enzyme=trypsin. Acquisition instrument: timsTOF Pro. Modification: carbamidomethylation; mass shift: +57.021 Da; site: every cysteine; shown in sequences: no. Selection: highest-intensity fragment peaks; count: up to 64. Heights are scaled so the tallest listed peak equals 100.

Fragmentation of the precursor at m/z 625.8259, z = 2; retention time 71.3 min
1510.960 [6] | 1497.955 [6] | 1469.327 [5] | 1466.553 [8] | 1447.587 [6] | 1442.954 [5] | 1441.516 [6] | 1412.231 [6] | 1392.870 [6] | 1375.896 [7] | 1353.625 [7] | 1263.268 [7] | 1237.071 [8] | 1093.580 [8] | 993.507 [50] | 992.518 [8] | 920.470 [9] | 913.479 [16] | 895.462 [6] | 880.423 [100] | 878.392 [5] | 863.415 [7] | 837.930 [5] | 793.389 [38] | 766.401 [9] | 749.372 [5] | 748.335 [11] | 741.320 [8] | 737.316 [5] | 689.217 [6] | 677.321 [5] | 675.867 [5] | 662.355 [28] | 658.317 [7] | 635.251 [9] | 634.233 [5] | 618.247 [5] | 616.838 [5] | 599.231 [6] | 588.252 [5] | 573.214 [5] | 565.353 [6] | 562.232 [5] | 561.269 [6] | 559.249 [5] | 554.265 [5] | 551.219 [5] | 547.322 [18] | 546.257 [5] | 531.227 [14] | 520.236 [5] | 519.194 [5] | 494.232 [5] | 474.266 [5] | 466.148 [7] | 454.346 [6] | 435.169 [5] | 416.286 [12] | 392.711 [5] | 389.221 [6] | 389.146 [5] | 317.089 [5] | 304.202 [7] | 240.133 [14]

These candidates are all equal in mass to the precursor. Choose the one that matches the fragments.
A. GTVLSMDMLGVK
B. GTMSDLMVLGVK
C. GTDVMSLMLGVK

It is A, GTVLSMDMLGVK.

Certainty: firm, 99%
Peak assignments: y4 = 416.286, y5 = 547.322, y6 = 662.355, y7 = 793.389, y8 = 880.423, y9 = 993.507, b3-H2O = 240.133